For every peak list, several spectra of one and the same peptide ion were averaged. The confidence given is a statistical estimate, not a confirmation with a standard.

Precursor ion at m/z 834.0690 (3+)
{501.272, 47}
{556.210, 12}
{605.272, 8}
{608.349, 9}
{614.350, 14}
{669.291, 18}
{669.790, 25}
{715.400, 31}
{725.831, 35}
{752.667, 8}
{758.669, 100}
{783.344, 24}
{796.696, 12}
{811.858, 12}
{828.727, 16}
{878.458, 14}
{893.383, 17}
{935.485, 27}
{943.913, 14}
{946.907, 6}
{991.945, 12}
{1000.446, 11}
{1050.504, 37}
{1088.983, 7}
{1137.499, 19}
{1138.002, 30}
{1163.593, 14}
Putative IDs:
1. LLPHFSTHDC(+57.02)EIN(+0.98)GYTIPAGTR: very likely
PTMs: carbamidomethylation on C10 and deamidation on N13
Formula: C110H166N30O35S
Explained intensity: 90%
Backbone bonds with an ion: 10 of 21
Species: Zea mays
Residues whose order the peaks leave open: H4-F5, S6-E11, P18-R22
Peak identities:
{501.272, 47} = y(5)
{556.210, 12} = unknown
{605.272, 8} = unknown
{608.349, 9} = b(5)
{614.350, 14} = y(6)
{669.291, 18} = b(11)^2
{669.790, 25} = b(11)^2 isotope
{715.400, 31} = y(7)
{725.831, 35} = b(12)^2
{752.667, 8} = unknown
{758.669, 100} = y(20)^3
{783.344, 24} = b(13)^2
{796.696, 12} = unknown
{811.858, 12} = b(14)^2
{828.727, 16} = unknown
{878.458, 14} = y(8)
{893.383, 17} = b(15)^2
{935.485, 27} = y(9)
{943.913, 14} = b(16)^2
{946.907, 6} = y(17)^2
{991.945, 12} = b(17)-NH3^2
{1000.446, 11} = b(17)^2
{1050.504, 37} = y(10)
{1088.983, 7} = y(19)^2
{1137.499, 19} = y(20)^2
{1138.002, 30} = y(20)^2 isotope
{1163.593, 14} = y(11)

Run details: The sample derives from Zea mays. Fragmentation used: CID.